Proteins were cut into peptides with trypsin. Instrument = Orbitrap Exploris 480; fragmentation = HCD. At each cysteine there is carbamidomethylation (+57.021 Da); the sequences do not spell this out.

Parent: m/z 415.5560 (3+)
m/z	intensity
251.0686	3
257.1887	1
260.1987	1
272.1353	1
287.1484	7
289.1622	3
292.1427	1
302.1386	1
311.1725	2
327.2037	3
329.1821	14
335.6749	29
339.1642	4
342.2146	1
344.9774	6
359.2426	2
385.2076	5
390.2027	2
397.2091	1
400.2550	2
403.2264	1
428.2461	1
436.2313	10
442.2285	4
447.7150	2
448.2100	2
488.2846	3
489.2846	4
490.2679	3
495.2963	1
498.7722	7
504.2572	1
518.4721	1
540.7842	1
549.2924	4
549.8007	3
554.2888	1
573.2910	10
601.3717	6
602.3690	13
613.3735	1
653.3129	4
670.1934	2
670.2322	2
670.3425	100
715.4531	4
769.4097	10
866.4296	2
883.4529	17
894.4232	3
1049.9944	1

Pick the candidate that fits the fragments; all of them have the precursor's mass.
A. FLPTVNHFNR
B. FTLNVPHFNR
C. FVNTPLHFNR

The peptide is FTLNVPHFNR (B). For the b and y ions, the match counts are 5 for A, 12 for B and 5 for C.

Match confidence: 0.99
Fragment matches:
- y5, 670.34
- y5++, 335.67
- y7, 883.45
- int TLN, 329.18
- y3, 436.23
- y6, 769.41
- y4, 573.29
- y4++, 287.15
- y8++, 498.77
- y6++, 385.21
- y5-NH3, 653.31
- y9++, 549.29
- y7++, 442.23
- int LNV, 327.20
- y2, 289.16
- y7-NH3, 866.43
- int NVP, 311.17
- y2-NH3, 272.14
- y9-NH3++, 540.78